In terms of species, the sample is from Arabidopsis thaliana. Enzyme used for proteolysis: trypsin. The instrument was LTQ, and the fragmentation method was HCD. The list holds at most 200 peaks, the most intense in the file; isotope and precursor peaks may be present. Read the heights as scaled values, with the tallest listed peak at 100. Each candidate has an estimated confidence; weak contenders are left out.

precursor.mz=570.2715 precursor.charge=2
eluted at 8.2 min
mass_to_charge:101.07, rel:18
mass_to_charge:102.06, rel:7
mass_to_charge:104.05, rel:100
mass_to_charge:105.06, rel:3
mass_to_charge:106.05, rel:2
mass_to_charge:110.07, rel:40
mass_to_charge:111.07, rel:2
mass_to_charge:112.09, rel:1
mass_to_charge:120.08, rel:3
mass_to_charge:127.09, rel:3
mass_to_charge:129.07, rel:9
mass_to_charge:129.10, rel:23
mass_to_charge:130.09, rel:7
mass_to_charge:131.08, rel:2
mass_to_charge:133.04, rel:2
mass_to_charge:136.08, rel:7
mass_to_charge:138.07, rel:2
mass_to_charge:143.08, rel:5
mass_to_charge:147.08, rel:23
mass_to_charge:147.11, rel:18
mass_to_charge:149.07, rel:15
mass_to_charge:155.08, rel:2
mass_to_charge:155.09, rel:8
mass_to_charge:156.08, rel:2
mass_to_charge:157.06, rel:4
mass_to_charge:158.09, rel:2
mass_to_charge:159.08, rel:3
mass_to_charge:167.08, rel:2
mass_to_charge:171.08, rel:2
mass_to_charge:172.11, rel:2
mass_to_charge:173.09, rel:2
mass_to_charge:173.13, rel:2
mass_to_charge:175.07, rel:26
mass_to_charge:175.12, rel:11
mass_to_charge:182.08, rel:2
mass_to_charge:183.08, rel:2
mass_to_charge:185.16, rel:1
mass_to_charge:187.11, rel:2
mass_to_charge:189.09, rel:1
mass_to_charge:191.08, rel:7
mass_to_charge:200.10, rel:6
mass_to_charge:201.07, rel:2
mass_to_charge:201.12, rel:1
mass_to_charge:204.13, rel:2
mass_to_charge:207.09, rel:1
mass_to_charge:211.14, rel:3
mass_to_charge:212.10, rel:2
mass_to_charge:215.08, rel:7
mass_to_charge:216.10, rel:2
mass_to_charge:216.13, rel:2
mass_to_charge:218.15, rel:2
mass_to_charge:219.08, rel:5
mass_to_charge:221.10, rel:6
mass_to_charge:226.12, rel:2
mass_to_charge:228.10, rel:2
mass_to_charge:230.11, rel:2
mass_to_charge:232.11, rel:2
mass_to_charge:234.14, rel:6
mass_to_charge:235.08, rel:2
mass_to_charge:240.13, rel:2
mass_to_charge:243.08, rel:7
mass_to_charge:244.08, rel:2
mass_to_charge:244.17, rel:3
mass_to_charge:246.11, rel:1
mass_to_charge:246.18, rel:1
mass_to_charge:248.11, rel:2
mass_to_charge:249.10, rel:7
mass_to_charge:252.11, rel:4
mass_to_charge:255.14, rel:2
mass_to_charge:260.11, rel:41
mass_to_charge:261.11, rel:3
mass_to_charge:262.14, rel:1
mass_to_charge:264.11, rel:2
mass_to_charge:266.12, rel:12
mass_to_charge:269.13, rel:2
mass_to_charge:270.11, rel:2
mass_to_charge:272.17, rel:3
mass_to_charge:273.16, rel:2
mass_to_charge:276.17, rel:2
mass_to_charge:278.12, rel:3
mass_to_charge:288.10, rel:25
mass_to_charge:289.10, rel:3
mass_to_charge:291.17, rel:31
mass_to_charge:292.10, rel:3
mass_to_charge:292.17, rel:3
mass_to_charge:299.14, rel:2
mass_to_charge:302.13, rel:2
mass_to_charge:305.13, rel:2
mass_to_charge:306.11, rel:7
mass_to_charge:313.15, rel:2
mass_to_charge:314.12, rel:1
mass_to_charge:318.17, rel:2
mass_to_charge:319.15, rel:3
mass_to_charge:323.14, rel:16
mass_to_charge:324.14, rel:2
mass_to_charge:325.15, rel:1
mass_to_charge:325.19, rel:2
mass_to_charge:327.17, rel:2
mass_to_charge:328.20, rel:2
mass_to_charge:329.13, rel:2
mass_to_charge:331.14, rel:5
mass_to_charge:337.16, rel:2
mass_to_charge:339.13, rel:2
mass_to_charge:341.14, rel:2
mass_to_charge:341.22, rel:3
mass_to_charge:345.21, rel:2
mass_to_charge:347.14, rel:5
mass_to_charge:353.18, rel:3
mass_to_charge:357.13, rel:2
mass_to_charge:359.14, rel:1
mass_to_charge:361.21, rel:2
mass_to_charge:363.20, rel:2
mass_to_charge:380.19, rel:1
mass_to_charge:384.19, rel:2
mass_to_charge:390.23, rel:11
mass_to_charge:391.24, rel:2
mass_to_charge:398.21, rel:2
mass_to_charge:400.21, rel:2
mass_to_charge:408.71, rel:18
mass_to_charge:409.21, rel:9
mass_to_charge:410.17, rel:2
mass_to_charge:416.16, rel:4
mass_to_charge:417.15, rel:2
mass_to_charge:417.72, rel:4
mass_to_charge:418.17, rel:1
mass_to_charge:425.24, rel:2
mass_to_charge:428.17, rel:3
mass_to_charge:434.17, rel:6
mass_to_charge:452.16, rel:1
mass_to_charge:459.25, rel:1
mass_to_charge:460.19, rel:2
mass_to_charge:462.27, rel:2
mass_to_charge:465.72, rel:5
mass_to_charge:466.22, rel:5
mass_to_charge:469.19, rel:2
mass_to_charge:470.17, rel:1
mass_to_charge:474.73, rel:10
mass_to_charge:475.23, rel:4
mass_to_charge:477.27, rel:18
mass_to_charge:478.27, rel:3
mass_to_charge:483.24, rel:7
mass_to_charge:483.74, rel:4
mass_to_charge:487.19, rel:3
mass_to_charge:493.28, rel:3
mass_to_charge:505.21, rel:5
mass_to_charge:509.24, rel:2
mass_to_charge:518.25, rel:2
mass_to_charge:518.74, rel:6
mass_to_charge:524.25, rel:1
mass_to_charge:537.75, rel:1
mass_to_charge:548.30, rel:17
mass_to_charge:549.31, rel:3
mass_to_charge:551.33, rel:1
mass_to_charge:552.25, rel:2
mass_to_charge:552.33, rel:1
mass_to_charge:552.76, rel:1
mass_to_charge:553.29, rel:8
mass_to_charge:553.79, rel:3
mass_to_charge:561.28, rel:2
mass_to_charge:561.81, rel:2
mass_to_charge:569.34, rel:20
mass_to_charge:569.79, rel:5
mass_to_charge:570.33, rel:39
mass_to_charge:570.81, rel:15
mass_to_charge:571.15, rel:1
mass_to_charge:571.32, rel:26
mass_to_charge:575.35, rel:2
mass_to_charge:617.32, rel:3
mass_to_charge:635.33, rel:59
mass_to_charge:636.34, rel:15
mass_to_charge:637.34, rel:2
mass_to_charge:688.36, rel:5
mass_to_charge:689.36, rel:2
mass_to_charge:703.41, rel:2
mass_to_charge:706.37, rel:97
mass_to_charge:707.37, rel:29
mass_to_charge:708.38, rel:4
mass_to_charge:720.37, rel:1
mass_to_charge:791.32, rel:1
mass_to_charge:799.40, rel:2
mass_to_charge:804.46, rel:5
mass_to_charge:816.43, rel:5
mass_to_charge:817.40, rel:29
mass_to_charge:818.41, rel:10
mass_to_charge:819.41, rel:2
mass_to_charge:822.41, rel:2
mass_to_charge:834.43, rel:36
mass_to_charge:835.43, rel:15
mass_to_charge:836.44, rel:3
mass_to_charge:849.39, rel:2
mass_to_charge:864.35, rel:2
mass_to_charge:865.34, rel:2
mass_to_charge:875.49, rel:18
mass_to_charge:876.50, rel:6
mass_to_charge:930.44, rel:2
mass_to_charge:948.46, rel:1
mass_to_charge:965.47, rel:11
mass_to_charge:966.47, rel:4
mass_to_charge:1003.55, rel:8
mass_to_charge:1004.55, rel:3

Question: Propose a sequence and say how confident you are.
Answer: SSMQASASVGSK [almost certain, 99%]

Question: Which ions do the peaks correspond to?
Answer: M immonium (104.05), y8 (706.37), y7 (635.33), internal-MQ (260.11), y9 (834.43), y3 (291.17), y9-NH3 (817.40), y8 isotope (707.37), b2 (175.07), b3-H2O (288.10), a2 (147.08), y1-H2O (129.10), Q immonium (101.07), y9-H2O 2+ (408.71), y5 (477.27), y1 (147.11), y6 (548.30), y7 isotope (636.34), y9 isotope (835.43), y4 (390.23), y10 (965.47), y9-NH3 isotope (818.41), y10-NH3 2+ (474.73), y9-H2O 2+ isotope (409.21), y10 2+ (483.24), internal-SM-CO (191.08), b3 (306.11), y1-NH3 (130.09), b4 (434.17), internal-QA (200.10), y2 (234.14), internal-SM (219.08), y9-H2O (816.43), internal-MQA (331.14), y8-H2O (688.36), b5 (505.21), internal-SMQ (347.14), b2-H2O (157.06), y10 isotope (966.47), y8 2nd isotope (708.38), y10-NH3 2+ isotope (475.23), b4-H2O (416.16), y9 2+ (417.72), y10 2+ isotope (483.74), y3 isotope (292.17), y6 isotope (549.31), M immonium isotope (105.06), a3 (278.12), y7-H2O (617.32), b3-H2O isotope (289.10), b5-H2O (487.19), y5 isotope (478.27), y9 2nd isotope (836.44), internal-AS (159.08), y7 2nd isotope (637.34), y2-H2O (216.13), internal-SM-H2O (201.07), y4 isotope (391.24), internal-ASA-H2O (212.10), y9-NH3 2nd isotope (819.41), internal-QA-CO (172.11), internal-MQ-CO (232.11), y3-H2O (273.16), internal-ASA (230.11), y8-H2O isotope (689.36), y11-NH3 2+ (518.25), y7 2+ (318.17), internal-AS-CO (131.08), internal-SV (187.11), internal-SMQA (418.17), y5-H2O (459.25)

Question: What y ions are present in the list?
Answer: y1, y2, y3, y4, y5, y6, y7, y8, y9 and y10.

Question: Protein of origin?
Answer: DUF1216 domain-containing protein (At3g28830, A0A654FDI8), residues 406 to 417; the same sequence is also encoded elsewhere (other genes: 4).

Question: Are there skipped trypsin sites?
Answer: No.

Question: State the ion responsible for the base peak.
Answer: Peak m/z 104.05 -> M immonium: the immonium ion of methionine.